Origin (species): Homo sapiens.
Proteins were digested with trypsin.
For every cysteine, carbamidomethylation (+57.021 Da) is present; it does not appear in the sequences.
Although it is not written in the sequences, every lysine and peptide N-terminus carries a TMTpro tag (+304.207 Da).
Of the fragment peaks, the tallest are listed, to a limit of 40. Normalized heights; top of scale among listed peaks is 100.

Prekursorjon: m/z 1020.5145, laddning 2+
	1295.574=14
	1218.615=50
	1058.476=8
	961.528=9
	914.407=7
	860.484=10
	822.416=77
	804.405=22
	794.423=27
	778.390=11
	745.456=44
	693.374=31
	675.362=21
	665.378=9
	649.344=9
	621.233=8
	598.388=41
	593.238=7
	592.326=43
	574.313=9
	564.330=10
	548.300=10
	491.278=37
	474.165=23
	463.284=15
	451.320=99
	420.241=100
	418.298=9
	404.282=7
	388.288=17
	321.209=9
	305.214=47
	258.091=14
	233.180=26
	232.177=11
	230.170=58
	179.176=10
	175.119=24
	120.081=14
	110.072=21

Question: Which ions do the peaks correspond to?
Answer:
y_1: 451.320
y_2: 598.388
y_3: 745.456
y_4: 860.484
y_5: 961.528
y_7: 1218.615
b_1: 420.241
b_2: 491.278
b_3: 592.326
b_4: 693.374
b_5: 822.416
b_9: 1295.574
b_3-H2O: 574.313
b_4-H2O: 675.362
b_5-H2O: 804.405
a_2: 463.284
a_3: 564.330
a_4: 665.378
a_5: 794.423
internal PC: 258.091
internal PCTD: 474.165
internal PCTDF: 621.233
imm(F): 120.081
tag ion: 305.214

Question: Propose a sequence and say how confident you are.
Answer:
1. DATTEPCTDFFK (0.99)

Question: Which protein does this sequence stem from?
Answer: Neprilysin (MME, P08473), residues 74 to 85.

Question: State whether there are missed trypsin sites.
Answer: No site was missed.

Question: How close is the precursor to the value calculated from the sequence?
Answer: By calculation the m/z is 1020.5156, which means an error of -1.1 ppm.

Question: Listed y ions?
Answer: y1, y2, y3, y4, y5 and y7.